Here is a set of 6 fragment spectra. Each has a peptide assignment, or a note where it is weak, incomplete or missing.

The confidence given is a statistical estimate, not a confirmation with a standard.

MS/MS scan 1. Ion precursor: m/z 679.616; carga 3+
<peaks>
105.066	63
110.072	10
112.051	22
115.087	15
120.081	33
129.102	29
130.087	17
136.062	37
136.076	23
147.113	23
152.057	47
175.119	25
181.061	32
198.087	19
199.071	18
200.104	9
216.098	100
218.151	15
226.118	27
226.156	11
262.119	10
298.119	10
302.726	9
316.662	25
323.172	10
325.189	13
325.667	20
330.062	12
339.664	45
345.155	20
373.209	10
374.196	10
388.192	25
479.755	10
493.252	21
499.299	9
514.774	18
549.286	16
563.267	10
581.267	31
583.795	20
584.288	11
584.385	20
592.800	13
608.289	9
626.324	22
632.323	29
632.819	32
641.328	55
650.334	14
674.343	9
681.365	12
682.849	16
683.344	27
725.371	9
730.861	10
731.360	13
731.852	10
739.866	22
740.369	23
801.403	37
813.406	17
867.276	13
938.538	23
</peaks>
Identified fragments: y(1) +R 175.12 | y(5) 493.25 | y(8) +PPN 801.40 | y(10)²⁺ +AR 514.77 | b(2) +SQ 216.10 | y(11)-H3PO4²⁺ 549.29 | y(12)-H3PO4²⁺ 592.80 | y(13)-H3PO4²⁺ 641.33 | b(2)-H2O 198.09 | b(2)-NH3 199.07 | b(3)-H2O 345.16 | int(GGF) 262.12 | immonium F 120.08
Best candidate: SQFNT[+79.9663]PSS[+79.9663]ARPPNGGFGR
Est. probability: 0.80
Also possible: SQFNT[+79.9663]PS[+79.9663]SARPPNGGFGR - 0.10
Measured neutral mass: 2035.826 Da

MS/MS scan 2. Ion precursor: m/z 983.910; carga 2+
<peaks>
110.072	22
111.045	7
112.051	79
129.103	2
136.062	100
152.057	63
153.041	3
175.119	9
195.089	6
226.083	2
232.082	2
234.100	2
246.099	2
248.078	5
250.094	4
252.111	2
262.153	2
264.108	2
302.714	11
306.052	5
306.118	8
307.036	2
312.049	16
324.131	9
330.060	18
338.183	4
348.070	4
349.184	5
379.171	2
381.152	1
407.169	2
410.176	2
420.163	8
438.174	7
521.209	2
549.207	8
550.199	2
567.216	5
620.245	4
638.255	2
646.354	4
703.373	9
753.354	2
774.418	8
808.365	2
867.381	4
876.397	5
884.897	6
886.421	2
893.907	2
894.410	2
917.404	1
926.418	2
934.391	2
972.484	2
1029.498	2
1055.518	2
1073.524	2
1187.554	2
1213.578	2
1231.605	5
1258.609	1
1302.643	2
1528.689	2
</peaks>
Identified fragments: y(1) +R 175.12 | y(2) +S 262.15 | y(3) +S 349.18 | y(6) +PSL 646.35 | y(7) +G 703.37 | y(8) +A 774.42 | b(3) +EGH 324.13 | b(4) +N 438.17 | b(5) +E 567.22 | b(6) +A 638.26 | y(9)-NH3 886.42 | y(10)-H3PO4 972.48 | y(11)-H3PO4 1073.52 | y(13)-H3PO4 1231.61 | y(14)-H3PO4 1302.64 | b(3)-H2O 306.12 | b(4)-H2O 420.16 | b(5)-H2O 549.21 | b(6)-H2O 620.25 | a(4) 410.18 | int(HNE) 381.15 | immonium H 110.07
Best candidate: EGHNEAGTTS[+79.9663]EAGPSLSSR
Est. probability: 0.75
Also possible: EGHNEAGTT[+79.9663]SEAGPSLSSR - 0.15; EGHNEAGT[+79.9663]TSEAGPSLSSR - 0.05
Measured neutral mass: 1965.805 Da

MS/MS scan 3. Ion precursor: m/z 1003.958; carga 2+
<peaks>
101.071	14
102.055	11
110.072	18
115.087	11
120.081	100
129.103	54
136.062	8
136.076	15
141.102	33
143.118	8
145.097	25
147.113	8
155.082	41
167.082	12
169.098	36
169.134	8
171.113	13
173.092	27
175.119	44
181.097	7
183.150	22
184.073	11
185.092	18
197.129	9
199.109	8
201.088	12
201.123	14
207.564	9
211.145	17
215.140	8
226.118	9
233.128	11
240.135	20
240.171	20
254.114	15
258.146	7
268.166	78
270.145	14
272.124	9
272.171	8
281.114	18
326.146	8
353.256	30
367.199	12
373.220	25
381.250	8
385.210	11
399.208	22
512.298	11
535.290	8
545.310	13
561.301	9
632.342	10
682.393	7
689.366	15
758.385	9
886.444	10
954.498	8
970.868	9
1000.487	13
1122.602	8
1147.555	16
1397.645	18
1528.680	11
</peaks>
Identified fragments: y(1) +R 175.12 | y(3) +PT 373.22 | y(5) +ST 561.30 | y(6) +A 632.34 | y(7) +G 689.37 | b(2) +LP 211.15 | b(3) +G 268.17 | b(4) +I 381.25 | b(5) +M 512.30 | y(8)-H3PO4 758.39 | y(9)-H3PO4 886.44 | y(10)-H3PO4 1000.49 | y(11)-H3PO4 1147.56 | y(13)-H3PO4 1397.65 | y(14)-H3PO4 1528.68 | a(2) 183.15 | a(3) 240.17 | a(4) 353.26 | int(GI-CO) 143.12 | int(PG) 155.08 | int(GI) 171.11 | int(TP-H2O) 181.10 | int(TP) 199.11 | int(PGIM) 399.21 | immonium Q 101.07 | immonium F 120.08 | immonium Y 136.08
Best candidate: LPGIMSYFNQS[+79.9663]GASTPTR
Est. probability: 0.99
Mods: phosphorylation on S11
Formula: C84H132N23O30PS
Measured neutral mass: 2005.901 Da

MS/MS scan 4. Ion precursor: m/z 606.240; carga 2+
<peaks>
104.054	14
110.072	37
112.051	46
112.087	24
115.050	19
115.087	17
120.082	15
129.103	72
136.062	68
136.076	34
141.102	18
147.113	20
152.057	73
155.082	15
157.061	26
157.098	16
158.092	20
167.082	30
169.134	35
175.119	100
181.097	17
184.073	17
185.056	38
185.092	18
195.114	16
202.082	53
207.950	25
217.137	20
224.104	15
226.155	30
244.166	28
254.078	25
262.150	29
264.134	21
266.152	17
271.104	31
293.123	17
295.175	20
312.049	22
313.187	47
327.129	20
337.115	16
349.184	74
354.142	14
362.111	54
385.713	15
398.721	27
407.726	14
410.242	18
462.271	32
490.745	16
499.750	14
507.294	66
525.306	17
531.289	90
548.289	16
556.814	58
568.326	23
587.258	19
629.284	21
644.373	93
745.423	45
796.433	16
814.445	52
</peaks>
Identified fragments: y(1) +R 175.12 | y(2) +S 262.15 | y(3) +S 349.18 | y(4) +L 462.27 | b(2) +SN 202.08 | y(1)-NH3 158.09 | y(5)-H3PO4 531.29 | y(5)-H3PO4²⁺ 266.15 | y(6)-H3PO4 644.37 | y(7)-H3PO4 745.42 | b(2)-H2O 184.07 | b(2)-NH3 185.06 | b(3)-H3PO4 271.10 | immonium R-NH3 112.09
Best candidate: SNS[+79.9663]TLS[+79.9663]LSSR
Est. probability: 0.90
Mods: phosphorylation on S3 and phosphorylation on S6
Formula: C41H76N14O24P2
Measured neutral mass: 1210.465 Da

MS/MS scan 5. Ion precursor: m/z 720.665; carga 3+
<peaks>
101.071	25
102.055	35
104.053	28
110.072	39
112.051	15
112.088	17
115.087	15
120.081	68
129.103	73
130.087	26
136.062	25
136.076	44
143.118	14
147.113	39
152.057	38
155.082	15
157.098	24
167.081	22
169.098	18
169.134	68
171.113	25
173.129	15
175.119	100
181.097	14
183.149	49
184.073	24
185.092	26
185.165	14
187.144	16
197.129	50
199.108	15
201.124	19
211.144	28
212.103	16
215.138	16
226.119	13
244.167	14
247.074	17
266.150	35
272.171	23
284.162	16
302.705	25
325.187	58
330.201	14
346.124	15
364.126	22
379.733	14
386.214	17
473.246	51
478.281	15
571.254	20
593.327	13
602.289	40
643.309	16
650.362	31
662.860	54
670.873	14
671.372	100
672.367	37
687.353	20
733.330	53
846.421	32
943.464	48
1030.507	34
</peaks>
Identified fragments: y(1) +R 175.12 | y(3) +PN 386.21 | y(4) +S 473.25 | y(5) +E 602.29 | y(6) +M 733.33 | y(7) +L 846.42 | y(8) +P 943.46 | y(9) +S 1030.51 | b(2) +MD 247.07 | b(5) +PVQ 571.25 | int(PVS-H2O) 266.15 | int(PVS) 284.16 | int(PVQ) 325.19 | int(PVS[+79.9663]) 364.13 | immonium Q 101.07 | immonium E 102.06 | immonium M 104.05 | immonium R-NH3 112.09
Best candidate: MDPVQPVS[+79.9663]PVSPLMESPNR
Est. probability: 0.85
Also possible: MDPVQPVSPVS[+79.9663]PLMESPNR - 0.15
Mods: phosphorylation on S8
Formula: C89H147N24O32PS2
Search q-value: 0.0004
Measured neutral mass: 2158.973 Da

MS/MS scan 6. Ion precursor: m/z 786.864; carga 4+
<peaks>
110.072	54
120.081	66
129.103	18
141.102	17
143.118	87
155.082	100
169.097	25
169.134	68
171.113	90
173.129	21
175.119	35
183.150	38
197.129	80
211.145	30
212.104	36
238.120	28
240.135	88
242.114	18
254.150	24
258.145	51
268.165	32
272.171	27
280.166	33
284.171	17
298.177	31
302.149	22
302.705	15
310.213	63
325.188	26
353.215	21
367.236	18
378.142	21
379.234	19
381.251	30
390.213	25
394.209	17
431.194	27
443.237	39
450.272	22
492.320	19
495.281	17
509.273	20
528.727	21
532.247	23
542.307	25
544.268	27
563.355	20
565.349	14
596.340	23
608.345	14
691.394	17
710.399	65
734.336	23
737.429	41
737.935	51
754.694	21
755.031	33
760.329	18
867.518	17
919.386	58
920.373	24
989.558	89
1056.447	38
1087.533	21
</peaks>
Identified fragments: y(1) +R 175.12 | y(4)²⁺ +NGE 238.12 | y(5) +G 532.25 | y(9) 919.39 | y(10) +H 1056.45 | y(10)²⁺ 528.73 | y(14)²⁺ 734.34 | b(2) +AV 171.11 | b(3) +S 258.15 | b(3)-H2O 240.14 | b(4)-H2O 353.22 | b(5)-H2O 450.27 | a(2) 143.12 | int(SLP-H2O) 280.17 | int(SLP) 298.18 | int(PGF) 302.15 | int(LPV) 310.21 | int(PVLA) 381.25 | int(PGFE) 431.19 | immonium H 110.07 | immonium F 120.08
Best candidate: AVSLPVLAPGFENGGTS[+79.9663]PNSLHGSNEGNGER
Est. probability: 0.70
Also possible: AVSLPVLAPGFENGGT[+79.9663]SPNSLHGSNEGNGER - 0.15; AVS[+79.9663]LPVLAPGFENGGTSPNSLHGSNEGNGER - 0.05
Measured neutral mass: 3143.427 Da

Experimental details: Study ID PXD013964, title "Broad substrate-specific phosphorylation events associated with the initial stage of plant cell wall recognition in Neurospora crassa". organism=Neurospora crassa. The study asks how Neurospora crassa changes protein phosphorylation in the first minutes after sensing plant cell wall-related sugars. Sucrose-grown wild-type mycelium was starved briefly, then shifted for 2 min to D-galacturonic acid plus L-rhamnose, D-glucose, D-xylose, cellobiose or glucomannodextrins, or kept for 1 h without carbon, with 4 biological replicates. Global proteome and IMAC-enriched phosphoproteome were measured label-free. Proteolytic enzyme: trypsin. The instrument used was Q Exactive.